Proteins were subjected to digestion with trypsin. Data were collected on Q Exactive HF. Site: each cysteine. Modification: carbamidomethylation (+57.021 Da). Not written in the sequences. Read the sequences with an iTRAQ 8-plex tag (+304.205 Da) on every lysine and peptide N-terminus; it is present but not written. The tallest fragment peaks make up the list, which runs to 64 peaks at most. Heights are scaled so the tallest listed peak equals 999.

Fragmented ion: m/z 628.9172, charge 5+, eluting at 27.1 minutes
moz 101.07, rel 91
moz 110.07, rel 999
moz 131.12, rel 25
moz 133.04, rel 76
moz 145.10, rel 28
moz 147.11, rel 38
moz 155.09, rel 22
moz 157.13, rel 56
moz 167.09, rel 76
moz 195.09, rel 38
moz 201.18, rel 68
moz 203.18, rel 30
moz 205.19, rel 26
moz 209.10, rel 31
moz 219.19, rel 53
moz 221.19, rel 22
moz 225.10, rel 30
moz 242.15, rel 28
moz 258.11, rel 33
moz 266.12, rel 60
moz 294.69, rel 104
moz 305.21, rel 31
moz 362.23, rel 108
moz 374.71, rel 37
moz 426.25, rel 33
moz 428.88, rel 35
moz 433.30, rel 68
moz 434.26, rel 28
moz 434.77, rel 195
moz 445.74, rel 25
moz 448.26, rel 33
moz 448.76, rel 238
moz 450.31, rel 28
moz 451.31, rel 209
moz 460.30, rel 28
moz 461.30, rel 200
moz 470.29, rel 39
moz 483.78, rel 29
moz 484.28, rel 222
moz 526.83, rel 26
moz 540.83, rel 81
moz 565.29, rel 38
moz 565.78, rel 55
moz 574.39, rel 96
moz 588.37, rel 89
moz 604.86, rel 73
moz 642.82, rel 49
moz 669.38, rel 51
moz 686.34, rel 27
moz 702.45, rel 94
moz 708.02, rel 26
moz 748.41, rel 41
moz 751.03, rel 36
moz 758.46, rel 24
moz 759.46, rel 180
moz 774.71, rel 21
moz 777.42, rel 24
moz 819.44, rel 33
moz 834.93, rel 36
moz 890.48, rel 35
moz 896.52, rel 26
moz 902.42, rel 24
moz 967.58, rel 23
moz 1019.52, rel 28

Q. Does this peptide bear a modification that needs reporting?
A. Modifications to report: none.

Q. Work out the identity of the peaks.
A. 101.07 = imm(Q); 110.07 = imm(H); 133.04 = imm(C(cam)); 209.10 = int(HA); 225.10 = int(SH); 242.15 = int(LQ); 258.11 = int(QE); 266.12 = int(HQ); 294.69 = y2^2; 362.23 = b1; 374.71 = y3^2; 428.88 = y8^3; 433.30 = a2; 445.74 = y5^2; 448.76 = b6^2; 451.31 = y1; 461.30 = b2; 484.28 = b7^2; 540.83 = b8^2; 565.29 = y7-H2O^2; 565.78 = y7-NH3^2; 574.39 = b3; 588.37 = y2; 604.86 = b9^2; 642.82 = y8^2; 669.38 = b10^2; 686.34 = y9^2; 702.45 = b4; 708.02 = b17^3; 748.41 = y3; 751.03 = b18^3; 759.46 = b5; 774.71 = b19^3; 777.42 = b12^2; 819.44 = y4; 834.93 = b13^2; 890.48 = y5; 896.52 = b6; 902.42 = y13^2; 1019.52 = y6

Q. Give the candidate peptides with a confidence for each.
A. GVLQGHAIQETDDTSHQEAACHK
Est. probability: 0.99
Lower-ranked matches: n/a